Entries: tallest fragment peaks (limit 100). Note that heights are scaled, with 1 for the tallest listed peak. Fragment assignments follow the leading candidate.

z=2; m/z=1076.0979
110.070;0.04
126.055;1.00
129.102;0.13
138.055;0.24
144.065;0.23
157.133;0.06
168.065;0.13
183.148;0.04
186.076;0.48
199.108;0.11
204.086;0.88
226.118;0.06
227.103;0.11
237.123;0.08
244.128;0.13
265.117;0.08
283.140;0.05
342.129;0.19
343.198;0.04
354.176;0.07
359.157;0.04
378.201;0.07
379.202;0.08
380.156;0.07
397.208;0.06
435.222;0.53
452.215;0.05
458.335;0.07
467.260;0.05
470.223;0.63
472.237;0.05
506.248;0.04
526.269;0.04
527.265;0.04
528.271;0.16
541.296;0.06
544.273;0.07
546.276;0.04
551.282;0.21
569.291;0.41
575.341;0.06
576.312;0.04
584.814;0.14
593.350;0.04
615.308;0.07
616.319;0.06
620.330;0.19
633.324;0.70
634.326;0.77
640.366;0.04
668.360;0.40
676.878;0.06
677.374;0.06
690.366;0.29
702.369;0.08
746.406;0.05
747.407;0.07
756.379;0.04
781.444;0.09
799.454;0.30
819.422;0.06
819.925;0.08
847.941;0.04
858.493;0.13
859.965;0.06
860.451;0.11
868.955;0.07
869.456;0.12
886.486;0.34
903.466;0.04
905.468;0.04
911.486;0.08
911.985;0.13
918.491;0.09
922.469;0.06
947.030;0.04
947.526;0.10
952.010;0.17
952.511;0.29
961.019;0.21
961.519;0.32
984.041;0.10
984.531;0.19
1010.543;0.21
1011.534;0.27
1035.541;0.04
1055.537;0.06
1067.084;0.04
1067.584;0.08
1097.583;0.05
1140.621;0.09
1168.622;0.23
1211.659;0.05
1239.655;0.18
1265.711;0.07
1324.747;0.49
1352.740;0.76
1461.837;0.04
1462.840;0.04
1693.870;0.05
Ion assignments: 458.335 = y4, 799.454 = y7 +PED, 1265.711 = y12, 1461.837 = y14 +PV, 984.041 = y18++, 575.341 = b5, 690.366 = b6 +D, 886.486 = b8 +PV, 1097.583 = b10 +PN, 1168.622 = b11 +A, 584.814 = b11++, 1239.655 = b12 +A, 620.330 = b12++, 1352.740 = b13 +I, 676.878 = b13++, 1693.870 = b16 +PED, 911.486 = b17++ +K, 961.019 = b18++ +V, 1010.543 = b19++ +V, 781.444 = y7-H2O, 869.456 = b8-NH3, 668.360 = b13-NH3++, 952.010 = b18-H2O++, 952.511 = b18-NH3++, 157.133 = a2, 858.493 = a8, 1140.621 = a11, 1211.659 = a12, 1324.747 = a13, 1067.084 = prec-H2O++, 1067.584 = prec-NH3++, 283.140 = internal-PNA, 342.129 = internal-PED, 343.198 = internal-DKV, 354.176 = internal-PNAA, 467.260 = internal-PNAAI, 470.223 = internal-PEDK, 472.237 = internal-EDKV, 506.248 = internal-PHRD, 569.291 = internal-PEDKV, 702.369 = internal-PHRDPV, 110.070 = immonium H, 911.985 = b17++ M+1, 961.519 = b18++ M+1, 1462.840 = y14 M+1
Matches:
- AIPHRDPVPNAAIPEDKVVI (99%)
Calculated monoisotopic mass: 2150.1848 Da
Precursor mass error: -1.6 ppm
Species: Diaphorina citri
Measured neutral mass: 2150.181 Da
Residues the ladder does not order: A1-I2, P3-R5, P7-V8, P9-N10, P14-D16

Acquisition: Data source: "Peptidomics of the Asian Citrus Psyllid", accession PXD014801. The sample was taken from Diaphorina citri. The study develops methods to extract endogenous peptides from the Asian citrus psyllid, the insect vector of the bacteria causing Huanglongbing, and describes its native peptidome with a focus on candidate neuropeptides. Phenol, chloroform/methanol and TCA/acetone extraction methods were compared. Note that the peptides were measured with no protease digestion. Acquisition instrument: Orbitrap Fusion Lumos.